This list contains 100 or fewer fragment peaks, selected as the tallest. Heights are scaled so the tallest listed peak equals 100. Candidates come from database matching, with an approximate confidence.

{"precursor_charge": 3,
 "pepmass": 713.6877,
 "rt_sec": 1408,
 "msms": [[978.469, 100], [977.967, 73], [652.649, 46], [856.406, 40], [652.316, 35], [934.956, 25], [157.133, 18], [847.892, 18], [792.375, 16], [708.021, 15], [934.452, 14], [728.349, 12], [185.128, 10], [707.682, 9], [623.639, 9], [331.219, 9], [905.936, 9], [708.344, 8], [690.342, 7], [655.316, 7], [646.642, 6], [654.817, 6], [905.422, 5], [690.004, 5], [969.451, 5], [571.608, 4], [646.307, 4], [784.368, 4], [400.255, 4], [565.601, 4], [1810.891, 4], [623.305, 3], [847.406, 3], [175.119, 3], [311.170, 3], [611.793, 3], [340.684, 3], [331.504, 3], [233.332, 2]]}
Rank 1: ALSGVQQFSHFQEHPDRR
Probability: 0.99
Formula: C93H139N31O28
Calculated mass: 2138.0406 Da
Precursor error: +0.3 ppm
Share of listed intensity explained: 90%
Bonds covered: 12 of 17
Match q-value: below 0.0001
Protein: ER-bound oxygenase mpaB/mpaB'/Rubber oxygenase catalytic domain-containing protein (FEAC_25090, A0A0D8FU16)
Protein positions: 37-54
Neutral mass: 2138.041 Da
Order taken from the database: S9-E13, H14-P15
What each peak is: 157.133: a2; 175.119: y1; 185.128: b2; 311.170: b4-H2O; 331.219: y2; 340.684: y5^2+; 623.305: y15^3+; 646.307: y10-NH3^2+; 652.316: y16^3+; 652.649: y16^3+ M+1; 654.817: y10^2+; 655.316: y10^2+ M+1; 690.004: y17^3+; 690.342: y17^3+ M+1; 707.682: precursor-H2O^3+; 708.021: precursor-NH3^3+; 728.349: y11^2+; 792.375: y12^2+; 847.406: b15^2+; 847.892: y13-NH3^2+; 856.406: y13^2+; 905.936: y14^2+; 934.452: y15^2+; 934.956: y15^2+ M+1; 969.451: y16-NH3^2+; 977.967: y16^2+; 978.469: y16^2+ M+1; 1810.891: y14

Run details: Derived from Ferrimicrobium acidiphilum DSM 19497. Recorded for this sample: strain: DSM 19497; material: cells. Proteolysis was carried out with trypsin. Note that the data were acquired on Orbitrap Fusion with HCD fragmentation.